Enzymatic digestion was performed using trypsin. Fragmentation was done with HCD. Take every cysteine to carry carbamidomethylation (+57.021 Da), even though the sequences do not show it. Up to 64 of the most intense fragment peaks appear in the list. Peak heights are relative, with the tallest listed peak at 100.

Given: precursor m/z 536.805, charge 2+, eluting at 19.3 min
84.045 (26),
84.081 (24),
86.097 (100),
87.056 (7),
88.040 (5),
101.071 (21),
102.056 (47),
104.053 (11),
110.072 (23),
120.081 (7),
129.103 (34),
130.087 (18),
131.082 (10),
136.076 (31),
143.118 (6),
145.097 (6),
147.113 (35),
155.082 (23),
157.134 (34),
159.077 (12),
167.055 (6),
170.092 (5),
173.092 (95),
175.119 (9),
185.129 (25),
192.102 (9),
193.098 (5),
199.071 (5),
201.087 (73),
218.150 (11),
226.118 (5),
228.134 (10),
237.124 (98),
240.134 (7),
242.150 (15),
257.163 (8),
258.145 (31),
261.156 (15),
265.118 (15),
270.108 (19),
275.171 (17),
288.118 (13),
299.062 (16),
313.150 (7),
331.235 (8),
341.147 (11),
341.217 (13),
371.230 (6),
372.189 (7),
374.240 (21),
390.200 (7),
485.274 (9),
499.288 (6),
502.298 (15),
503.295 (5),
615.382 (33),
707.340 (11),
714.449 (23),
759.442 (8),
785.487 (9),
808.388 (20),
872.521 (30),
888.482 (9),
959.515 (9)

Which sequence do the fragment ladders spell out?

The neutral mass of the precursor (m/z 536.805, 2+) is 1071.595 Da.

We read the y series from the C-terminus, starting from water plus a proton (19.018):
y1 147.113: +128.095 = K
y2 275.171: +128.058 = Q
y3 374.240: +99.069 = V
y4 502.298: +128.058 = Q
y5 615.382: +113.084 = L/I
y6 714.449: +99.067 = V
y7 785.487: +71.038 = A
y8 872.521: +87.034 = S
From: last y ion; to: whole peptide (MH+); difference: 200.08 = a gap that fits A + E (order open)

The b ladder begins at 1.007 (a proton) and is read from the N-terminus:
b2 201.087: +200.080 = a gap that fits A + E (order open)
b3 288.118: +87.031 = S

Together the steps give {200.080}SAVLQVQK, with each open stretch written as its mass. Mass does not tell L from I, so L stands for either.

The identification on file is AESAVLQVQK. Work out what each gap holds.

AE accounts for the 200.080 gap (calc. 200.080).
The whole peptide comes to 1071.592 Da, against 1071.595 measured.

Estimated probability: 99%
Identified fragments:
y1+ 147.113
y2+ 275.171
y3+ 374.240
y4+ 502.298
y5+ 615.382
y6+ 714.449
y7+ 785.487
y8+ 872.521
b2+ 201.087
b3+ 288.118
y1-H2O+ 129.103
y1-NH3+ 130.087
y2-H2O+ 257.163
y2-NH3+ 258.145
y4-NH3+ 485.274
b3-H2O+ 270.108
b4-H2O+ 341.147
a2+ 173.092
int. SA-CO 131.082
int. SA 159.077
int. QV 228.134
int. LQ 242.150
int. VLQ 341.217
int. SAVL 371.230
immonium E-H2O 84.045
immonium K-NH3 84.081
immonium L/I 86.097
immonium Q 101.071
immonium E 102.056